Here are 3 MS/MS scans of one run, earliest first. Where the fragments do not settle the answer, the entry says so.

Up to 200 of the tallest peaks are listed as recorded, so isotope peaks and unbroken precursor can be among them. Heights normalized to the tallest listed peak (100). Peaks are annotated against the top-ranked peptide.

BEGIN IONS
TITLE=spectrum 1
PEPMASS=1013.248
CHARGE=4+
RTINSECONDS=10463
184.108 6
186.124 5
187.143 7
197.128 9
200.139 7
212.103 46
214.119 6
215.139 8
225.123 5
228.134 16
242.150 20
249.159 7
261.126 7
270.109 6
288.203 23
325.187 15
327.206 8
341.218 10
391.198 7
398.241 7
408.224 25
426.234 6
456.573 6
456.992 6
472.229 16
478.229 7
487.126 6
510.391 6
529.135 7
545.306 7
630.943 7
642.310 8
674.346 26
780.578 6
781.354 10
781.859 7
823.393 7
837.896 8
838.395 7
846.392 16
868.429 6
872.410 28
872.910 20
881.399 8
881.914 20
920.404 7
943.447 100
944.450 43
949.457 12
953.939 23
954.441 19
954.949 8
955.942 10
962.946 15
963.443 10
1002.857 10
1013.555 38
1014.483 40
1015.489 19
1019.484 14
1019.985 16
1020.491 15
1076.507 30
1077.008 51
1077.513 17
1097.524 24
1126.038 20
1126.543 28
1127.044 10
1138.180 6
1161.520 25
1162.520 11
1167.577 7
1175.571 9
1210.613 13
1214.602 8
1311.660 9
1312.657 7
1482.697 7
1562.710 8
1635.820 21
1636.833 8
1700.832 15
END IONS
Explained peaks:
y2 288.203
y4 545.306
y5 674.346
y7 846.392
y8 943.447
y8++ 472.229
y10 1161.520
b3 242.150
b4 341.218
b5 398.241
b7 642.310
b16++ 781.354
b17++ 837.896
b19++ 962.946
b20++ 1019.484
b21++ 1076.507
b22++ 1126.038
b23++ 1175.571
y10-CH4SO 1097.524
y11-CH4SO 1210.613
y12-CH4SO 1311.660
b18-H2O++ 872.410
b19-H2O++ 953.939
PN-CO internal 184.108
NV-CO internal 186.124
LT-CO internal 187.143
VP internal 197.128
LN-CO internal 200.139
PN internal 212.103
NV internal 214.119
LT internal 215.139
LN internal 228.134
IM[+15.9949] internal 261.126
DGP internal 270.109
PNL internal 325.187
YLN internal 391.198
PNLT internal 426.234
SYLN internal 478.229
b16++ isotope 781.859
b17++ isotope 838.395
b18-H2O++ isotope 872.910
y8 isotope 944.450
b19-H2O++ isotope 954.441
b19-H2O++ 2nd isotope 954.949
b19++ isotope 963.443
b20++ isotope 1019.985
b20++ 2nd isotope 1020.491
b21++ isotope 1077.008
b21++ 2nd isotope 1077.513
b22++ isotope 1126.543
b22++ 2nd isotope 1127.044
y10 isotope 1162.520
y12-CH4SO isotope 1312.657
Peptide: AGLVGEDGPTHHGAFDLSYLNVVPNLTIM[+15.9949]APGDEQELR via the M+1 peak
Estimated probability: 70%
Other candidates: AGLVGEDGPTHHGAFDLSYLNVVPN[+0.9840]LTIM[+15.9949]APGDEQELR (20%)

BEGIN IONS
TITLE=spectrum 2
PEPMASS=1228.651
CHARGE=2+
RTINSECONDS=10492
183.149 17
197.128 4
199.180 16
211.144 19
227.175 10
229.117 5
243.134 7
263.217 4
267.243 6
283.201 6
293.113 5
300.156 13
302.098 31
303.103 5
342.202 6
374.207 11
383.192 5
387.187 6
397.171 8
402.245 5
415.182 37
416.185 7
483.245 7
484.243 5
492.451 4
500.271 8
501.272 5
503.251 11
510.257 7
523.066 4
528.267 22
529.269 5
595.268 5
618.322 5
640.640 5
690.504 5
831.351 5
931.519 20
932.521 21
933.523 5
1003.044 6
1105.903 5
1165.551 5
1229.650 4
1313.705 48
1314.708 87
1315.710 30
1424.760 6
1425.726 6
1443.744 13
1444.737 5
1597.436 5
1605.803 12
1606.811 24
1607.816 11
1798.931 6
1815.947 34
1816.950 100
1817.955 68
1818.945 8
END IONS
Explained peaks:
y3 402.245
y5 618.322
y8 931.519
y12 1313.705
y14 1605.803
y16 1815.947
b2 227.175
b3 342.202
b5 528.267
y13-NH3 1425.726
y16-NH3 1798.931
b5-H2O 510.257
a2 199.180
a5 500.271
GEI internal 300.156
N[+0.9840]GE internal 302.098
PIY internal 374.207
PGLD internal 383.192
GLDT internal 387.187
LN[+0.9840]GE internal 415.182
PGLDT internal 484.243
PIYE internal 503.251
N[+0.9840]GE internal isotope 303.103
LN[+0.9840]GE internal isotope 416.185
a5 isotope 501.272
b5 isotope 529.269
y8 isotope 932.521
y8 2nd isotope 933.523
Peptide: LLN[+0.9840]GEIPIYEPGLDTIVSENLR
Estimated probability: 40%
Other candidates: something unlisted (60%)

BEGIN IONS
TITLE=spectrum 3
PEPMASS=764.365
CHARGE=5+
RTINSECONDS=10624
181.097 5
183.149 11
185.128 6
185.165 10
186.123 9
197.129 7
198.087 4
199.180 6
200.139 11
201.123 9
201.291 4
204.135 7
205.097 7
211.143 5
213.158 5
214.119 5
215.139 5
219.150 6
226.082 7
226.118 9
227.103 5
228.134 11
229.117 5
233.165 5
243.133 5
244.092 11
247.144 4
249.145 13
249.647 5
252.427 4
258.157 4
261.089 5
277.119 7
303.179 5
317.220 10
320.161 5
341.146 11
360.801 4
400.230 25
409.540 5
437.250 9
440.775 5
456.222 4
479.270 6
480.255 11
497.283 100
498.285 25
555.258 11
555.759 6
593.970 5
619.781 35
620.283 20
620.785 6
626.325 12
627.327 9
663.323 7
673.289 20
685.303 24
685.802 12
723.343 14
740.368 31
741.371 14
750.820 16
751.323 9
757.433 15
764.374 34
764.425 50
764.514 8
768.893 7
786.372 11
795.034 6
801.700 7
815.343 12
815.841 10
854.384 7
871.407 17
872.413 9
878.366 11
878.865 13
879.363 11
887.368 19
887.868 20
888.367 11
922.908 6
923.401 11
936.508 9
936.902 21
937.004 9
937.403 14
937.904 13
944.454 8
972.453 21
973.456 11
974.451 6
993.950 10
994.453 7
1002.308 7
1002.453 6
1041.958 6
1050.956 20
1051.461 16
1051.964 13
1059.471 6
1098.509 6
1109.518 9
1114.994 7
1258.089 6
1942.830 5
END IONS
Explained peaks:
y3 303.179
y4 400.230
y5 497.283
y5++ 249.145
y6 626.325
y7 740.368
y8 871.407
b2 258.157
b6 673.289
b7 786.372
b8 972.453
b9 1109.518
b9++ 555.258
b10++ 619.781
b11++ 685.303
b12++ 750.820
b13++ 815.343
b15++ 887.368
b16++ 936.902
b18++ 1050.956
y5-NH3 480.255
y7-NH3 723.343
y8-NH3 854.384
b15-H2O++ 878.366
b18-H2O++ 1041.958
a8 944.454
AL internal 185.128
VI-CO internal 185.165
DL-CO internal 201.123
FG internal 205.097
VI internal 213.158
VF-CO internal 219.150
NE-H2O internal 226.082
PGA internal 226.118
EP internal 227.103
DL internal 229.117
NE internal 244.092
VF internal 247.144
EM internal 261.089
NEP internal 341.146
y5++ isotope 249.647
y5 isotope 498.285
b9++ isotope 555.759
b10++ isotope 620.283
b10++ 2nd isotope 620.785
y6 isotope 627.327
b11++ isotope 685.802
y7 isotope 741.371
b12++ isotope 751.323
b13++ isotope 815.841
y8 isotope 872.413
b15-H2O++ isotope 878.865
b15-H2O++ 2nd isotope 879.363
b15++ isotope 887.868
b15++ 2nd isotope 888.367
b16++ isotope 937.403
b16++ 2nd isotope 937.904
b8 isotope 973.456
b8 2nd isotope 974.451
b18++ isotope 1051.461
b18++ 2nd isotope 1051.964
Peptide: TREGNDLWHEMMESGVIDKTALVFGQMNEPPGAR via the M+2 peak
Estimated probability: 98%

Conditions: This one is from Chlorobaculum tepidum TLS. Sample conditions: material: whole cell lysate; time: 20 hours post incubation. Protease: trypsin. Acquired with HCD fragmentation.